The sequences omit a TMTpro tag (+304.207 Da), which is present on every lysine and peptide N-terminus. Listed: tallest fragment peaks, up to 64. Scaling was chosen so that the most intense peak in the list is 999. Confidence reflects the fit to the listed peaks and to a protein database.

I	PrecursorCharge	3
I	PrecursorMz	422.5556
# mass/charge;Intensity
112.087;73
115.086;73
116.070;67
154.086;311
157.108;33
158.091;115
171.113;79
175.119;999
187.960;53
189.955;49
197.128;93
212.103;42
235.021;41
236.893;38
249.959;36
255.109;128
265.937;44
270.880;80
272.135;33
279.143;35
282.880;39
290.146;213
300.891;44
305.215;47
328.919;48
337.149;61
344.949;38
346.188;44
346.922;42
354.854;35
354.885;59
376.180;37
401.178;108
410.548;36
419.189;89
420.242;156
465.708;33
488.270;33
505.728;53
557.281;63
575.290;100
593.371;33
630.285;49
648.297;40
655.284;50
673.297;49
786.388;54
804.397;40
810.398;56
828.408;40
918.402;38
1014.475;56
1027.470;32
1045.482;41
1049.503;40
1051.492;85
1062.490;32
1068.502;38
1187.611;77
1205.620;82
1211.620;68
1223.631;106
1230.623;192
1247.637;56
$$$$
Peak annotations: imm. R-NH3 112.09, y_1-H2O 157.11, y_1-NH3 158.09, y_1 175.12, y_2-H2O 272.14, y_4-H2O++ 279.14, y_2 290.15, tag ion 305.22, y_5-NH3++ 337.15, b_3++ 346.19, y_3-H2O 401.18, y_3 419.19, b_1 420.24, y_4-H2O 557.28, y_4 575.29, y_6-H2O 828.41
Leading candidate: DRDREDR
Confidence in the match: very high
Modifications: only the fixed ones | Mass error: +0.4 ppm | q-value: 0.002 | Precursor neutral mass: 1264.645 Da

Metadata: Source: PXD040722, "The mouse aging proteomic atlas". This sample is of Mus musculus origin. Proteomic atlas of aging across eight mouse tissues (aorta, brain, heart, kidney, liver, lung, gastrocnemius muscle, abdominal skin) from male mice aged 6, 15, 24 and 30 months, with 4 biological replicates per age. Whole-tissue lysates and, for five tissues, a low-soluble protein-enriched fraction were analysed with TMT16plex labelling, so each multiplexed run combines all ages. Sample details: strain: C57BL/6J; genotype: wild type; mixed in run: ages 6, 15, 24 and 30 months. The proteins were cleaved with trypsin. The mass spectrometer was Orbitrap Fusion Lumos.